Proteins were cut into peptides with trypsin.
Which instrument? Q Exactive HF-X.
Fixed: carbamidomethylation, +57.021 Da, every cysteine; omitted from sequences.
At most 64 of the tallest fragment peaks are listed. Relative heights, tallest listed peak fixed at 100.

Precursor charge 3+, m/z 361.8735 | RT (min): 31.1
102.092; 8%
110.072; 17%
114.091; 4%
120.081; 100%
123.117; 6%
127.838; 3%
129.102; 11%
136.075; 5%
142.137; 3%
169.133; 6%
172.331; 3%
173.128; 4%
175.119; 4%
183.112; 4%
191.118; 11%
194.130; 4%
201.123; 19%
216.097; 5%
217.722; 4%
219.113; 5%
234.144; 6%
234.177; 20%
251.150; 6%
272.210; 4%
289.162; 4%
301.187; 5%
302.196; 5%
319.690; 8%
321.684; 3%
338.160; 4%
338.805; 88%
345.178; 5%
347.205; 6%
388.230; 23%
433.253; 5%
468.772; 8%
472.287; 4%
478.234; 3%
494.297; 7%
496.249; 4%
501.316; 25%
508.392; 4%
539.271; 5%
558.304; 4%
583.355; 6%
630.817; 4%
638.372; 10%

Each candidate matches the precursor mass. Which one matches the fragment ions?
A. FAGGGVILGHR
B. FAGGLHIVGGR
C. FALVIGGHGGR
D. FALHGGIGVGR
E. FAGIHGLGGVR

FAGGLHIVGGR, labeled B. b and y ion matches: 4 for A, 9 for B, 5 for C, 6 for D and 6 for E.

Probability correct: 0.99
Fragment matches: 175.119 y1 | 289.162 y3 | 388.230 y4 | 501.316 y5 | 638.372 y6 | 319.690 y6(2+) | 433.253 y9(2+) | 468.772 y10(2+) | 219.113 b2 | 191.118 a2 | 251.150 int LH | 110.072 imm H | 120.081 imm F